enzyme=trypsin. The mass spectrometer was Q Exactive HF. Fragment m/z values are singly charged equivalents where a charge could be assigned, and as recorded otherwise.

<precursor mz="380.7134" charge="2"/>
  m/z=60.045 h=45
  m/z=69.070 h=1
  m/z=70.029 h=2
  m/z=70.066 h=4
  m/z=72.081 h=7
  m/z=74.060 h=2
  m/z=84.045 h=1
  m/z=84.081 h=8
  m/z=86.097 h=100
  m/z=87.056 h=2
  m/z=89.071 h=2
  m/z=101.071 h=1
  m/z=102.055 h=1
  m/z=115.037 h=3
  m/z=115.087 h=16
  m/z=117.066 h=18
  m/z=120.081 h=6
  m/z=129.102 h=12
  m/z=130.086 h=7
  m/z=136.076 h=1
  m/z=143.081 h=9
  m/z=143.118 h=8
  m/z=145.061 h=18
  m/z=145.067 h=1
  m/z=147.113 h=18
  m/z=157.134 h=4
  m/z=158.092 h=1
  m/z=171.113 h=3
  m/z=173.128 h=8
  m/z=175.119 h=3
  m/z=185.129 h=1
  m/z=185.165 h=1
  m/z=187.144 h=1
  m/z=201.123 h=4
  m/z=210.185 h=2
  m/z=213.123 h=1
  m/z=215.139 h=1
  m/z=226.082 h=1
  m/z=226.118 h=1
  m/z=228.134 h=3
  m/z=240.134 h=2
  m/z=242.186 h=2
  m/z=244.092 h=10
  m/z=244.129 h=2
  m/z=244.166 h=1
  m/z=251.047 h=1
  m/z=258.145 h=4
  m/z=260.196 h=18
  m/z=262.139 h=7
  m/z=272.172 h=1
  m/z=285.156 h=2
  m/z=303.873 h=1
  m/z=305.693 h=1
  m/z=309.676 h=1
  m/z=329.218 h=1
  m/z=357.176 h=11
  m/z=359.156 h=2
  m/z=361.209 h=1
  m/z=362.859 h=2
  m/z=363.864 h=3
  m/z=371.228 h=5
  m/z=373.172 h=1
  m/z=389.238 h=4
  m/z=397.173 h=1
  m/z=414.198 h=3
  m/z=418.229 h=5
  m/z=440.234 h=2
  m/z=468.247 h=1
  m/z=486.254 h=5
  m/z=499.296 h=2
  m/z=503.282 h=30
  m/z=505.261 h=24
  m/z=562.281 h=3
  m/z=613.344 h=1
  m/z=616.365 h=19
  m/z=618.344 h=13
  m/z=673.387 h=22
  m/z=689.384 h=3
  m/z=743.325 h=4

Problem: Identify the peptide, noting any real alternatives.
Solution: SGLNELK
Assignment confidence: 0.99

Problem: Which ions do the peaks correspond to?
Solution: [(60.045, "a1"), (84.045, "imm. E-18"), (84.081, "imm. K-17"), (86.097, "imm. L/I"), (87.056, "imm. N"), (102.055, "imm. E"), (117.066, "a2"), (129.102, "y1-18"), (130.086, "y1-17"), (143.118, "internal GL-28"), (145.061, "b2"), (147.113, "y1"), (171.113, "internal GL"), (226.082, "internal NE-18"), (228.134, "internal LN"), (240.134, "b3-18"), (242.186, "y2-18"), (244.092, "internal NE"), (258.145, "b3"), (260.196, "y2"), (285.156, "internal GLN"), (357.176, "internal LNE"), (371.228, "y3-18"), (389.238, "y3"), (414.198, "internal GLNE"), (486.254, "y4-17"), (503.282, "y4"), (616.365, "y5"), (673.387, "y6")]

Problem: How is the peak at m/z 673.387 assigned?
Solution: m/z 673.387 is identified as y6, representing the last 6 residues (GLNELK), charge 1+.

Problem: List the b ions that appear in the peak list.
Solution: b2 and b3.